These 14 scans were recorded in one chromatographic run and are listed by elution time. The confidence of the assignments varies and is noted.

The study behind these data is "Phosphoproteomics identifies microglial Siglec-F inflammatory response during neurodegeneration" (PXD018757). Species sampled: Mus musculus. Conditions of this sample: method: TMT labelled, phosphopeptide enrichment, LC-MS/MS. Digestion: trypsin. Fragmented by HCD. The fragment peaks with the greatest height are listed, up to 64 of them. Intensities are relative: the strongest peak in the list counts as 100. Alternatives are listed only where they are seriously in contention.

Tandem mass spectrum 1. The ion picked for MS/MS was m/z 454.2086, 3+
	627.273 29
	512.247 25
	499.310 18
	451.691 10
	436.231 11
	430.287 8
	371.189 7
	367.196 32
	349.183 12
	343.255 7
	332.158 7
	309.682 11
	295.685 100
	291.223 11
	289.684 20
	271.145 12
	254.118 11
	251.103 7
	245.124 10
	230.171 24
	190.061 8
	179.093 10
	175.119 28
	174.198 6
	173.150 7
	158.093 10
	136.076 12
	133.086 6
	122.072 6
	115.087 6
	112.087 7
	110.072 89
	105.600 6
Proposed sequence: (+229.16)-LSS(+79.97)HDYSSR
Assignment confidence: probable
PTMs: a TMT 6/10/11-plex tag on the N-terminus and phosphorylation on S3
Formula: C51[13C]4H87N15[15N]O22P
Mass error: +1.2 ppm
Cleavages seen: 6 of 8
Labelled peaks:
mz,ion
110.072,immonium H
112.087,immonium R-17
136.076,immonium Y
158.093,y1-17
175.119,y1
230.171,tag ion
245.124,y2-17
251.103,internal-YS
332.158,y3-17
343.255,b1
349.183,y3
430.287,b2
499.310,b3-98
512.247,y4
627.273,y5

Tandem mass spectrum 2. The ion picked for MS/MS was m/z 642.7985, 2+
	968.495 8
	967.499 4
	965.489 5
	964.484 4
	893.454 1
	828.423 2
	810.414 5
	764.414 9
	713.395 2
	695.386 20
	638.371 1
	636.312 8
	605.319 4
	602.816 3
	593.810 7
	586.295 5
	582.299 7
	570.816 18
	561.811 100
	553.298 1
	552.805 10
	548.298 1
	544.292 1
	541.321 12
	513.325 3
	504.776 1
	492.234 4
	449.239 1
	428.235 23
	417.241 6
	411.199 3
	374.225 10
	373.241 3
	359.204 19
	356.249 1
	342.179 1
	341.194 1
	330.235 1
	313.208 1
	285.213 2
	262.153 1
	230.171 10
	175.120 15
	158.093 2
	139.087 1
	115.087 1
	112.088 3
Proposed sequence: (+229.16)-M(+15.99)DLPGS(+79.97)PSR
Assignment confidence: secure
PTMs: a TMT 6/10/11-plex tag on the N-terminus, oxidation on M1 and phosphorylation on S6
Formula: C47[13C]4H87N13[15N]O20PS
Mass error: +3.2 ppm
Cleavages seen: 5 of 8
Labelled peaks:
mz,ion
112.088,immonium R-17
158.093,y1-17
175.120,y1
230.171,tag ion
262.153,y2
341.194,y3-18
342.179,y3-17
359.204,y3
428.235,b2-64
492.234,b2
541.321,b3-64
582.299,y6-98
593.810,precursor-98(2+)
605.319,b3
638.371,b4-64
695.386,y7-98
810.414,y8-98
828.423,b6-98

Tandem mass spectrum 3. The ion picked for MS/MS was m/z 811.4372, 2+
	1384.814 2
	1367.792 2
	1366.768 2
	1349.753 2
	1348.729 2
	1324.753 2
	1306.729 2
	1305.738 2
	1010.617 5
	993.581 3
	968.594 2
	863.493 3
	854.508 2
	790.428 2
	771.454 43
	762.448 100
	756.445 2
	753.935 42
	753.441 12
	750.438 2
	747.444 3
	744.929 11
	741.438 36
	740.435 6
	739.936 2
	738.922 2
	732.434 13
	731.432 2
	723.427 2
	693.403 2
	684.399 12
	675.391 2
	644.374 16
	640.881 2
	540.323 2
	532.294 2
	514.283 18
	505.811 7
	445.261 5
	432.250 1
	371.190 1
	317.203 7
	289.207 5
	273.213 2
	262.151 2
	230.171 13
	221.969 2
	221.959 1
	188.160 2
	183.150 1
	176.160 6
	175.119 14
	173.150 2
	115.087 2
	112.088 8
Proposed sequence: (+229.16)-SQS(+79.97)PLRPLATSR
Assignment confidence: secure
PTMs: a TMT 6/10/11-plex tag on the N-terminus and phosphorylation on S3
Formula: C63[13C]4H118N20[15N]O23P
Mass error: +2.9 ppm
Cleavages seen: 6 of 11
Labelled peaks:
mz,ion
112.088,immonium R-17
175.119,y1
230.171,tag ion
262.151,y2
289.207,a1
317.203,b1
445.261,b2
505.811,y9(2+)
514.283,b3-98
540.323,y10-98(2+)
644.374,y6
675.391,b11-98(2+)
762.448,precursor-98(2+)
993.581,y9-17
1010.617,y9

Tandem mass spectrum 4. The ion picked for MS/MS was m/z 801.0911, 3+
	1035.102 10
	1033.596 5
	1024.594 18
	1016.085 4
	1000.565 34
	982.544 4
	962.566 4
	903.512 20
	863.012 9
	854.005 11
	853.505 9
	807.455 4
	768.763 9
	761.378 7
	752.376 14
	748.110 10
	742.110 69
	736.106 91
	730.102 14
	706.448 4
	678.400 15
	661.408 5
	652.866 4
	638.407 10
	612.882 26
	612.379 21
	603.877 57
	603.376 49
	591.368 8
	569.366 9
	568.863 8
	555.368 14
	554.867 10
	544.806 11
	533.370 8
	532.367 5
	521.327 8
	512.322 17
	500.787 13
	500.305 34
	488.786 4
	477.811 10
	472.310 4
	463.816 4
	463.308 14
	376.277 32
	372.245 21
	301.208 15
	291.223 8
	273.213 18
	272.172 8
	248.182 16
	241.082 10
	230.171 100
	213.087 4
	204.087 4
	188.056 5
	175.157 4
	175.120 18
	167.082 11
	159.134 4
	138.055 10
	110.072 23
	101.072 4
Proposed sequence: (+229.16)-AAQPK(+229.16)S(+79.97)LS(+79.97)PPQSQSK(+229.16)
Assignment confidence: secure
PTMs: a TMT 6/10/11-plex tag on the N-terminus, a TMT 6/10/11-plex tag on K5, phosphorylation on S6, phosphorylation on S8 and a TMT 6/10/11-plex tag on K15
Formula: C90[13C]12H174N23[15N]3O35P2
Mass error: +3.8 ppm
Cleavages seen: 10 of 14
Labelled peaks:
mz,ion
101.072,immonium Q
230.171,tag ion
273.213,a1
301.208,b1
372.245,b2
376.277,y1
463.308,y2
472.310,a3
477.811,b5(2+)
500.305,b3
500.787,y7(2+)
512.322,b6-98(2+)
568.863,b7-98(2+)
569.366,b7-98(2+) M+1
591.368,y3
678.400,y4
903.512,y6
1000.565,y7

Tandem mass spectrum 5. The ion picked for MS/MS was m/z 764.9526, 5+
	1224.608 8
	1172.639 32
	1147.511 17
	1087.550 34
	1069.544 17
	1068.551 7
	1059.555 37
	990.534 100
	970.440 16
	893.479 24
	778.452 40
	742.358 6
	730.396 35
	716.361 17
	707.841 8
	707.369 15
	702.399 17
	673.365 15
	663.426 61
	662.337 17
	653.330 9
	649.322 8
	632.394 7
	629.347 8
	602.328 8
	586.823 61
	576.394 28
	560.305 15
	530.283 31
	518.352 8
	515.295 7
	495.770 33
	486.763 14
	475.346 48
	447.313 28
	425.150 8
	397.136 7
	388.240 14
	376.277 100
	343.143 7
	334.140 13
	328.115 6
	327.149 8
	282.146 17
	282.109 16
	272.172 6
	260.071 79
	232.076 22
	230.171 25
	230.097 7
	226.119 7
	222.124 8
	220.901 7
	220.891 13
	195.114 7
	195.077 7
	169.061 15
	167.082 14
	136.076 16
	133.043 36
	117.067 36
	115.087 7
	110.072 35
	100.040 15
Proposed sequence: (+229.16)-GTPSGTPATS(+79.97)PPPAPPC(+57.02)PQDDC(+57.02)VHGSAAQASATAPR
Assignment confidence: favoured
Close rivals: (+229.16)-GTPSGTPAT(+79.97)SPPPAPPC(+57.02)PQDDC(+57.02)VHGSAAQASATAPR [outside chance]; (+229.16)-GTPSGT(+79.97)PATSPPPAPPC(+57.02)PQDDC(+57.02)VHGSAAQASATAPR [outside chance]
Too few site-determining ions to place the modification firmly.
Labelled peaks (first sequence):
mz,ion
110.072,immonium H
133.043,immonium C(cam)
230.171,tag ion
272.172,y2
388.240,b2
515.295,y5
602.328,y6
629.347,b5
662.337,y14(2+)
673.365,y7
702.399,a6
730.396,b6
742.358,y15(2+)
1068.551,b10-98
1069.544,y12-18
1087.550,y12
1224.608,y13

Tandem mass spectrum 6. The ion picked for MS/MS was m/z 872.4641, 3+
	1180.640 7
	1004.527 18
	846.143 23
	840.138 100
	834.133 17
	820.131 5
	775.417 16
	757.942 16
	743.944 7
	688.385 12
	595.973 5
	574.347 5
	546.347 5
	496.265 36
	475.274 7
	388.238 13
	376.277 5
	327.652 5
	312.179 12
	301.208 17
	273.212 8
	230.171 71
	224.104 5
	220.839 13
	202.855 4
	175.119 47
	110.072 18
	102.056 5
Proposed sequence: (+229.16)-ASSVNSPLGNK(+229.16)PQTLS(+79.97)PSHR
Assignment confidence: probable
Close rivals: (+229.16)-ASSVNSPLGNK(+229.16)PQT(+79.97)LSPSHR [outside chance]
Too few site-determining ions to place the modification firmly.
PTMs: a TMT 6/10/11-plex tag on the N-terminus, a TMT 6/10/11-plex tag on K11 and phosphorylation on S16
Formula: C103[13C]8H186N31[15N]2O37P
Mass error: +2.7 ppm
Cleavages seen: 9 of 19
Labelled peaks (first sequence):
mz,ion
110.072,immonium H
175.119,y1
230.171,tag ion
273.212,a1
301.208,b1
312.179,y2
388.238,b2
475.274,b3
496.265,y4
546.347,a4
574.347,b4
688.385,b5
775.417,b6
1004.527,y9-98

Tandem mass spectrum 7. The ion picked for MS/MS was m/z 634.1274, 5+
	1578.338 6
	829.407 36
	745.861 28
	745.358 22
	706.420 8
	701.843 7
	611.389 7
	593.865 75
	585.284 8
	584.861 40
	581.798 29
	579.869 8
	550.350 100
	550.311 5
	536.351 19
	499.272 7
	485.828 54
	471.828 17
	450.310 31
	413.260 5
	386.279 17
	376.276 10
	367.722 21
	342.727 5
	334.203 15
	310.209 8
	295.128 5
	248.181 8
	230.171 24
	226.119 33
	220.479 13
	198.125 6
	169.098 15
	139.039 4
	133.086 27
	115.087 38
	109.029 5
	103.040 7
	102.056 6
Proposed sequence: (+229.16)-K(+229.16)LAAGAESPQPASGNS(+79.97)PSEDDRSK(+229.16)
Assignment confidence: probable
Close rivals: (+229.16)-K(+229.16)LAAGAESPQPAS(+79.97)GNSPSEDDRSK(+229.16) [outside chance]
Too few site-determining ions to place the modification firmly.
PTMs: a TMT 6/10/11-plex tag on the N-terminus, a TMT 6/10/11-plex tag on K1, phosphorylation on S16 and a TMT 6/10/11-plex tag on K24
Formula: C121[13C]12H220N34[15N]3O49P
Mass error: +3.0 ppm
Cleavages seen: 10 of 23
Labelled peaks (first sequence):
mz,ion
102.056,immonium E
169.098,internal-PA
198.125,internal-PQ-28
226.119,internal-PQ
230.171,tag ion
310.209,y3(2+)
367.722,y4(2+)
376.276,y1
386.279,b3(2+)
450.310,b5(2+)
485.828,b6(2+)
550.350,b7(2+)
581.798,y8(2+)
584.861,b8-18(2+)
593.865,b8(2+)
701.843,y11-98(2+)
706.420,b10(2+)
745.358,y12-98(2+)
745.861,y12-98(2+) M+1
829.407,y14-98(2+)

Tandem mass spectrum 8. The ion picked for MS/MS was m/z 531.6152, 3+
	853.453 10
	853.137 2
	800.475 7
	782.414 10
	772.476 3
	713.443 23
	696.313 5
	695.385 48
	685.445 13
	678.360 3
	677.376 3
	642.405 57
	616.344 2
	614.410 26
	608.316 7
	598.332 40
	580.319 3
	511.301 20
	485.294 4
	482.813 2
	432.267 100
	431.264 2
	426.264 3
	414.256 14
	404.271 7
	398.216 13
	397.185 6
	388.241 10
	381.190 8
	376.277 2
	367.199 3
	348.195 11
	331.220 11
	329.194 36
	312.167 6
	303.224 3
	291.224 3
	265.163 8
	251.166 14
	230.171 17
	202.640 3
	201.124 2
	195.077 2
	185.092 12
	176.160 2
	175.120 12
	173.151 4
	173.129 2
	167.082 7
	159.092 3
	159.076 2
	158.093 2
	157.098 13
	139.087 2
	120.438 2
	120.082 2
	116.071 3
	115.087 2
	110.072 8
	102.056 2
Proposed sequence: (+229.16)-TTPLASPSLS(+79.97)PGR
Assignment confidence: secure
PTMs: a TMT 6/10/11-plex tag on the N-terminus and phosphorylation on S10
Formula: C63[13C]4H115N17[15N]O24P
Mass error: +4.0 ppm
Cleavages seen: 8 of 12
Labelled peaks:
mz,ion
157.098,internal-SP-28
158.093,y1-17
159.076,internal-AS
167.082,internal-SP-18
173.129,internal-SL-28
175.120,y1
185.092,internal-SP
201.124,internal-SL
230.171,tag ion
303.224,a1
312.167,y3-17
329.194,y3
331.220,b1
348.195,y7-98(2+)
397.185,y7(2+)
398.216,y4-98
404.271,a2
414.256,b2-18
432.267,b2
598.332,y6-98
614.410,a4
642.405,b4
685.445,a5
695.385,y7-98
696.313,y6
713.443,b5
772.476,a6
782.414,y8-98
800.475,b6
853.453,y9-98

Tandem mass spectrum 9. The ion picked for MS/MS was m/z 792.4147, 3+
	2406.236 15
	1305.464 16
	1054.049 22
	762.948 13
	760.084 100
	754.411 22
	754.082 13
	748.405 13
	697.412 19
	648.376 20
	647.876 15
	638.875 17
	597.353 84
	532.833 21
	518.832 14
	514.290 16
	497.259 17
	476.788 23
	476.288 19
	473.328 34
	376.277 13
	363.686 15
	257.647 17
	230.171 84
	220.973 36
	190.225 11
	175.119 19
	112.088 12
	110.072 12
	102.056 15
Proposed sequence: (+229.16)-YK(+229.16)NSLETVGTPDS(+79.97)GRGR
Assignment confidence: secure
PTMs: a TMT 6/10/11-plex tag on the N-terminus, a TMT 6/10/11-plex tag on K2 and phosphorylation on S13
Formula: C92[13C]8H166N27[15N]2O35P
Mass error: +7.4 ppm
Cleavages seen: 6 of 16
Labelled peaks:
mz,ion
102.056,immonium E
112.088,immonium R-17
175.119,y1
230.171,tag ion
257.647,y5-98(2+)
363.686,y7-98(2+)
476.288,b4(2+)
476.788,b4(2+) M+1
514.290,y5-98
532.833,b5(2+)
597.353,b6(2+)
638.875,b7-18(2+)
647.876,b7(2+)
648.376,b7(2+) M+1
697.412,b8(2+)

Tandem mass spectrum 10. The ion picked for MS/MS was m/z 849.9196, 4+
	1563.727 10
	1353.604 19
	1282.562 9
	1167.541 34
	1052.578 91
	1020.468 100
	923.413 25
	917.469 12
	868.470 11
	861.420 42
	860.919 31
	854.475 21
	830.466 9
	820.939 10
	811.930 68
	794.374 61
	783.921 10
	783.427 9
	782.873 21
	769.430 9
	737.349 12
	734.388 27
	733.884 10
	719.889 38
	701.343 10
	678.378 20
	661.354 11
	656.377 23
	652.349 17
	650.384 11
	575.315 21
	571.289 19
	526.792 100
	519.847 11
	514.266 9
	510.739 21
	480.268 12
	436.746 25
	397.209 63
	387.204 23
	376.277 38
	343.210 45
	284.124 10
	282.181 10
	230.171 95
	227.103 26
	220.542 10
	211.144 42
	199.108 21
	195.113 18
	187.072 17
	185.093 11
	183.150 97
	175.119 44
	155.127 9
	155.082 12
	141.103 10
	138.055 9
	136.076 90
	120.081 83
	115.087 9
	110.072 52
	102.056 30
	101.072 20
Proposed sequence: (+229.16)-YREPPPT(+79.97)PPGYVGIPIADFPEGPC(+57.02)HPAR
Assignment confidence: secure
PTMs: a TMT 6/10/11-plex tag on the N-terminus, phosphorylation on T7 and carbamidomethylation on C24
Formula: C150[13C]4H228N38[15N]O44PS
Mass error: +3.8 ppm
Cleavages seen: 16 of 27
Labelled peaks:
mz,ion
102.056,immonium E
110.072,immonium H
120.081,immonium F
136.076,immonium Y
155.082,internal-PG
175.119,y1
183.150,internal-IP-28
187.072,internal-AD
195.113,internal-PP
199.108,internal-EP-28
211.144,internal-IP
227.103,internal-EP
230.171,tag ion
282.181,internal-PIA
284.124,internal-PEG
343.210,y3
397.209,internal-PIAD
436.746,b5(2+)
480.268,y4
510.739,y9(2+)
514.266,internal-PPGYV
526.792,b7-98(2+)
571.289,internal-PPGYVG
575.315,b8-98(2+)
650.384,a3
652.349,b10-98(2+)
661.354,b3-17
678.378,b3
701.343,b10(2+)
733.884,b11-98(2+)
737.349,y6
782.873,b11(2+)
783.427,b12-98(2+)
794.374,y7
811.930,b13-98(2+)
854.475,b5-18
860.919,b13(2+)
861.420,b13(2+) M+1
868.470,b14-98(2+)
917.469,b14(2+)
923.413,y8
1020.468,y9
1052.578,b7-98
1167.541,y10
1282.562,y11
1353.604,y12
1563.727,y14

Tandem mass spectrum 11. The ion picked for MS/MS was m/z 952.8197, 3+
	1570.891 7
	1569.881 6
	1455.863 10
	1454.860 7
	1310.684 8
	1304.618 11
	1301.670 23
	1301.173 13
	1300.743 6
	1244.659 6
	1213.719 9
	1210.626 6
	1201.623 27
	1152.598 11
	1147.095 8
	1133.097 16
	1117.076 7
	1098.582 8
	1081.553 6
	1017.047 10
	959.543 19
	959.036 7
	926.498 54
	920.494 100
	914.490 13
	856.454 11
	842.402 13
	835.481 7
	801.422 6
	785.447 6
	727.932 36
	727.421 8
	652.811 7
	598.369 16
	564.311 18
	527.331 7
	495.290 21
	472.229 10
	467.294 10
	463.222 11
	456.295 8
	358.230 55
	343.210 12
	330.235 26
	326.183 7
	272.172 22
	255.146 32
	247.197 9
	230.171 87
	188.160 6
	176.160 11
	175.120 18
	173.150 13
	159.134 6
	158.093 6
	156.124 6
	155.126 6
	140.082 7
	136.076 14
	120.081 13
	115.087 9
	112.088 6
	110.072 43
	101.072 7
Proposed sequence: (+229.16)-QHS(+79.97)YDTFVDLQK(+229.16)EEAALAPR
Assignment confidence: secure
PTMs: a TMT 6/10/11-plex tag on the N-terminus, phosphorylation on S3 and a TMT 6/10/11-plex tag on K12
Formula: C118[13C]8H197N30[15N]2O41P
Mass error: +3.9 ppm
Cleavages seen: 13 of 19
Labelled peaks:
mz,ion
101.072,immonium Q
110.072,immonium H
112.088,immonium R-17
120.081,immonium F
136.076,immonium Y
158.093,y1-17
175.120,y1
230.171,tag ion
255.146,y2-17
272.172,y2
326.183,y3-17
330.235,a1
343.210,y3
358.230,b1
456.295,y4
463.222,internal-DTFV
467.294,a2
472.229,b6-98(2+)
495.290,b2
527.331,y5
564.311,b3-98
598.369,y6
652.811,b9-98(2+)
727.932,y11(2+)
785.447,y12(2+)
842.402,b5-98
856.454,y8
959.036,y15(2+)
1213.719,y9
1304.618,b9-98
1454.860,y11
1455.863,y11 M+1
1569.881,y12
1570.891,y12 M+1

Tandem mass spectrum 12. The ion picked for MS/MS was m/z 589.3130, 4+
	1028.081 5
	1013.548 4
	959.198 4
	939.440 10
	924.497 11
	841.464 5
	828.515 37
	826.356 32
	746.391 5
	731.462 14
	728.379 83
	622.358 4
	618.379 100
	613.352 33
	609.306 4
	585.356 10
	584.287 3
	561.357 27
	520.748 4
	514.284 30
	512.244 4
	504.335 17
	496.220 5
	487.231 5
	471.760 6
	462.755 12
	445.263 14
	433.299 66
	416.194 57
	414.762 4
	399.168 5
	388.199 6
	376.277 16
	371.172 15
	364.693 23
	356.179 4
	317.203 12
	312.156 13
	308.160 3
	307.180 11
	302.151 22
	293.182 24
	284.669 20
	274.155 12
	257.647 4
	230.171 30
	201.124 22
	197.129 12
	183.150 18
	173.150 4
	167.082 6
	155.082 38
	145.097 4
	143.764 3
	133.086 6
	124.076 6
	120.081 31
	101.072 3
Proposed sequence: (+229.16)-SQS(+79.97)VDITAPGFNPLGGAGK(+229.16)
Assignment confidence: secure
PTMs: a TMT 6/10/11-plex tag on the N-terminus, phosphorylation on S3 and a TMT 6/10/11-plex tag on K19
Formula: C95[13C]8H167N24[15N]2O34P
Mass error: +6.1 ppm
Cleavages seen: 12 of 18
Labelled peaks:
mz,ion
101.072,immonium Q
120.081,immonium F
155.082,internal-PG
230.171,tag ion
302.151,internal-PGF
317.203,b1
376.277,y1
414.762,y7(2+)
416.194,internal-PGFN
433.299,y2
445.263,b2
504.335,y3
514.284,b3-98
561.357,y4
613.352,b4-98
618.379,y5
622.358,y11(2+)
728.379,b5-98
731.462,y6
826.356,b5
828.515,y7
841.464,b6-98
939.440,b6
1013.548,b8-98

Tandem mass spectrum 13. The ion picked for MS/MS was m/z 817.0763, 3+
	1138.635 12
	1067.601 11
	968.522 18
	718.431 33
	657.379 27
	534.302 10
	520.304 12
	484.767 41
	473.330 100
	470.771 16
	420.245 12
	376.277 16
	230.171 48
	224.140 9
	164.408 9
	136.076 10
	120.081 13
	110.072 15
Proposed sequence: (+229.16)-VEQALS(+79.97)EVASS(+79.97)LQSSAPK(+229.16)
Assignment confidence: uncertain
Close rivals: (+229.16)-VEQALS(+79.97)EVAS(+79.97)SLQSSAPK(+229.16) [outside chance]
Too few site-determining ions to place the modification firmly.
Labelled peaks (first sequence):
mz,ion
230.171,tag ion
376.277,y1
473.330,y2
657.379,b4
718.431,y5
968.522,b7-98
1067.601,b8-98
1138.635,b9-98

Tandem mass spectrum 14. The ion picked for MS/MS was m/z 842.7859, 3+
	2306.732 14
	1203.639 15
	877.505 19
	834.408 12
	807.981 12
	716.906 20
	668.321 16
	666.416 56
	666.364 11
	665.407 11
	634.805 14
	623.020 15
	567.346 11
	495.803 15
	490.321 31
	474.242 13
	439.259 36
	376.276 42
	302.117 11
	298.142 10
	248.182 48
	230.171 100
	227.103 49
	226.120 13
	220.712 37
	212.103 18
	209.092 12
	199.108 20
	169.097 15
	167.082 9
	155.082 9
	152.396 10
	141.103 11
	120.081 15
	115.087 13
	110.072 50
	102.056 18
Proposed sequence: (+229.16)-HLSVPNIIIT(+79.97)PPTPTGM(+15.99)GLSR
Assignment confidence: uncertain
Close rivals: (+229.16)-HLSVPNIIITPPT(+79.97)PTGM(+15.99)GLSR [outside chance]
Too few site-determining ions to place the modification firmly.
Labelled peaks (first sequence):
mz,ion
110.072,immonium H
230.171,tag ion
439.259,b6(2+)
495.803,b7(2+)
567.346,b3
666.416,b4
834.408,y8
877.505,b6